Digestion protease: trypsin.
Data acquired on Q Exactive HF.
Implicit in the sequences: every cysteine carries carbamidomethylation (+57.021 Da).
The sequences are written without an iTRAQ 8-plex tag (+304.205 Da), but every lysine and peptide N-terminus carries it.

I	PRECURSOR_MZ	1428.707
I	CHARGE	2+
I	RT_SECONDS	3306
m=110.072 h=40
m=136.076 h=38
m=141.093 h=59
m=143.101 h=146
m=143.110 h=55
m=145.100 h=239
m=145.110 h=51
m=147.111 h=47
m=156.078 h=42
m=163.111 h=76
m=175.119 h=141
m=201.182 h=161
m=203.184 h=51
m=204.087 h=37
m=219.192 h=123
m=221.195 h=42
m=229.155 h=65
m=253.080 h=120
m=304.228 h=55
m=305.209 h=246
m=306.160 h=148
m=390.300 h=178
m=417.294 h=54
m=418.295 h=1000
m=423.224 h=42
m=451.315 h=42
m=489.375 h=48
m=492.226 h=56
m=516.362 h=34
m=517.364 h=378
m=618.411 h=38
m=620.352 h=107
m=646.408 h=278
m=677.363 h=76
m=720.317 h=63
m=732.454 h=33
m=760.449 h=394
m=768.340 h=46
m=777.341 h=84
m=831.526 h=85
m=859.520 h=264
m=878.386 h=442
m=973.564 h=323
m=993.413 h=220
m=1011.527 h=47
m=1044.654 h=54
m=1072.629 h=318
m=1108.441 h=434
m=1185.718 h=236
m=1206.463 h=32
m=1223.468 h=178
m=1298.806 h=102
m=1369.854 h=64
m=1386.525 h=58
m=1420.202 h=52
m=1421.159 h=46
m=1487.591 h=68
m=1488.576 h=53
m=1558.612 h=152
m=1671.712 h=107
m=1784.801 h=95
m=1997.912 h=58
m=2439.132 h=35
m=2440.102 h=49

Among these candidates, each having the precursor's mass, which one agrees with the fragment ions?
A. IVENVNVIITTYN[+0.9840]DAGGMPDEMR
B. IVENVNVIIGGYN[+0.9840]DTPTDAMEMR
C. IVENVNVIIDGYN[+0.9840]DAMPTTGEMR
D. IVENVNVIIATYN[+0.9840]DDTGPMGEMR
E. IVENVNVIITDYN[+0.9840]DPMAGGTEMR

Answer: D, IVENVNVIIATYN[+0.9840]DDTGPMGEMR.

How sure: 99%
Labelled peaks: 136.08 Imm-Y | 175.12 y1 | 306.16 y2 | 390.30 a1 | 418.30 b1 | 489.38 a2 | 492.23 y4 | 517.36 b2 | 618.41 a3 | 646.41 b3 | 720.32 y6 | 732.45 a4 | 760.45 b4 | 777.34 y7 | 831.53 a5 | 859.52 b5 | 878.39 y8 | 973.56 b6 | 993.41 y9 | 1072.63 b7 | 1108.44 y10 | 1185.72 b8 | 1206.46 y11-NH3 | 1223.47 y11 | 1298.81 b9 | 1369.85 b10 | 1386.53 y12 | 1420.20 parent-NH3^2 | 1487.59 y13 | 1558.61 y14 | 1671.71 y15 | 1784.80 y16 | 1997.91 y18 | 2439.13 y22